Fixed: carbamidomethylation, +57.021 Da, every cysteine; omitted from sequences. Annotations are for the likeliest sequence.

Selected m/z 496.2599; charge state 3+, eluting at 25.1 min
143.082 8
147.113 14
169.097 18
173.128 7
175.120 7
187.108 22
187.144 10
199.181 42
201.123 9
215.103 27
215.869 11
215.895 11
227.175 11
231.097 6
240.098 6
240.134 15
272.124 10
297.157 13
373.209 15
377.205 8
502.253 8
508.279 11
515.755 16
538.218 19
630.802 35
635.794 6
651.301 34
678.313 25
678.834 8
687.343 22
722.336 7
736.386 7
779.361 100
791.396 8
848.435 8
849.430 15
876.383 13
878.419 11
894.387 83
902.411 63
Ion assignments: 147.113 y1 | 187.108 y3++ | 199.181 a2 | 227.175 b2 | 373.209 y3 | 502.253 y4 | 515.755 y9++ | 630.802 y11++ | 678.834 y12-NH3++ | 687.343 y12++ | 902.411 y8
Top hit: ILTEKPTSDEPEK
Posterior probability: 0.99
Elemental formula: C64H107N15O25; Precursor mass error: +1.1 ppm; Intensity explained: 33%; Protein: non-specific serine/threonine protein kinase (SLK, G3X696); Protein's organism: Bos taurus; Residues whose order the peaks leave open: T3-E4, P6-D9, P11-E12

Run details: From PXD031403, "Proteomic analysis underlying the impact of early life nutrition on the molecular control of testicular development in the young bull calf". The sample is from Bos taurus. The peptides result from digestion with trypsin. Fragment spectra were generated by HCD and measured on Q Exactive.